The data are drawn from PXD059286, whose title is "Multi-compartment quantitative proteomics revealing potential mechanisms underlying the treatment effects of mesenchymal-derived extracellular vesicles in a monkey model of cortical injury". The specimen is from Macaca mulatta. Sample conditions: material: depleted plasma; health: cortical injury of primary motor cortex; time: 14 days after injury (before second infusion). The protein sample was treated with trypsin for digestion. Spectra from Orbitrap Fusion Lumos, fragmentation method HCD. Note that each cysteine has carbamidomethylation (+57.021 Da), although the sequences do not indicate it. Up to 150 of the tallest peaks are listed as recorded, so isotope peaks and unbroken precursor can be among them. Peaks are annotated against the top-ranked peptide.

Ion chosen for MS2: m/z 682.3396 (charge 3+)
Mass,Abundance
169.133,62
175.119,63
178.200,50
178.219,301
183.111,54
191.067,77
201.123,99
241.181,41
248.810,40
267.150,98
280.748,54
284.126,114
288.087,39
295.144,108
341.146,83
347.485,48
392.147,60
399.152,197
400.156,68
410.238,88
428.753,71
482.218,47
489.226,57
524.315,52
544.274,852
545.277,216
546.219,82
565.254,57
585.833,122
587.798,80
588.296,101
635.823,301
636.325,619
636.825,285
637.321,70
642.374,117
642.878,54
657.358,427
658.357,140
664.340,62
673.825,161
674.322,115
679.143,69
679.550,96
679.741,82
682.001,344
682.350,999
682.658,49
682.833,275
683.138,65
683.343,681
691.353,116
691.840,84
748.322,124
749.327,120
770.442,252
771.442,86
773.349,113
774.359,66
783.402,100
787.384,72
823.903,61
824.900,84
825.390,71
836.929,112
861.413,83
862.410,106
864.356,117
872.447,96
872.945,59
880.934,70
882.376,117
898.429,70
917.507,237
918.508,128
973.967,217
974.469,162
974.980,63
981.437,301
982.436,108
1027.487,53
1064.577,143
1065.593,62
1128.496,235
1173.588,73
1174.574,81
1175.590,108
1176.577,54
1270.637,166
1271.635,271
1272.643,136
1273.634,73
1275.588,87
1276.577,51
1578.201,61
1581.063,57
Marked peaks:
m/z 544.27: y5
m/z 657.36: y6
m/z 770.44: y7
m/z 917.51: y8
m/z 1064.58: y9
m/z 882.38: b8
m/z 981.44: b9
m/z 1128.50: b10
m/z 1275.59: b11
m/z 864.36: b8-H2O
m/z 482.22: b9-H2O^2
m/z 341.15: int PNE
m/z 545.28: y5+i
m/z 658.36: y6+i
m/z 771.44: y7+i
m/z 918.51: y8+i
m/z 982.44: b9+i
Candidate peptides:
  MDYKGDATVFFILPNEGK (high)
Calculated mass: 2043.9976 Da | Error: -0.3 ppm | Explained intensity: 26% | Bonds covered: 6 of 17 | Order not fixed by the main ion series: M1-T8, P14-K18